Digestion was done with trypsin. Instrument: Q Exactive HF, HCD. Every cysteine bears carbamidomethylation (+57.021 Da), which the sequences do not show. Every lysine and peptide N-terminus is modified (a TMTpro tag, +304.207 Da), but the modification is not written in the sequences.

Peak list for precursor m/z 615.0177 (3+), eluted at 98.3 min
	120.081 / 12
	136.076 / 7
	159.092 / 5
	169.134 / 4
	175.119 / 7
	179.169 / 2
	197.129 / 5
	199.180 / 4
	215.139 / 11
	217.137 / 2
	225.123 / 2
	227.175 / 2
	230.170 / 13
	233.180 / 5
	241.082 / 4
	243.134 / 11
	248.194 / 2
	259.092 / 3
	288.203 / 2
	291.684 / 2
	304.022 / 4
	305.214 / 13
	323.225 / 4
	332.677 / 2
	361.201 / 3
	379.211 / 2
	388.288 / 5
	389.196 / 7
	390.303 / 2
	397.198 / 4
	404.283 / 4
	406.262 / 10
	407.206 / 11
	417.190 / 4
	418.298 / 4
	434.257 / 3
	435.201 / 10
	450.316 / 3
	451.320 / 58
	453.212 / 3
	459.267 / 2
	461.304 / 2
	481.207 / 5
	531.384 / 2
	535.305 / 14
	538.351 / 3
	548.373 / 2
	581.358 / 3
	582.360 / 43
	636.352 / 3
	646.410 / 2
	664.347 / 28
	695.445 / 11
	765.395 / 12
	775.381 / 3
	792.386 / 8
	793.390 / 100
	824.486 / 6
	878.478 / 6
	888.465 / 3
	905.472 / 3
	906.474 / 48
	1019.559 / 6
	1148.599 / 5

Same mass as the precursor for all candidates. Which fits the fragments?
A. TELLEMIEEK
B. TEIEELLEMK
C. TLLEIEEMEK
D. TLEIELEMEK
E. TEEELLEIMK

The answer is E.

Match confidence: 99%
Annotated peaks:
internal LL-CO	199.180
internal EL-CO	215.139
internal EL-H2O	225.123
internal LL	227.175
internal EE-H2O	241.082
internal EL	243.134
internal EE	259.092
y2++	291.684
tag ion	305.214
b1	406.262
y1	451.320
b2	535.305
y2	582.360
a3	636.352
b3	664.347
y3	695.445
a4	765.395
b4-H2O	775.381
b4	793.390
y4	824.486
a5	878.478
b5-H2O	888.465
b5	906.474
b6	1019.559
b7	1148.599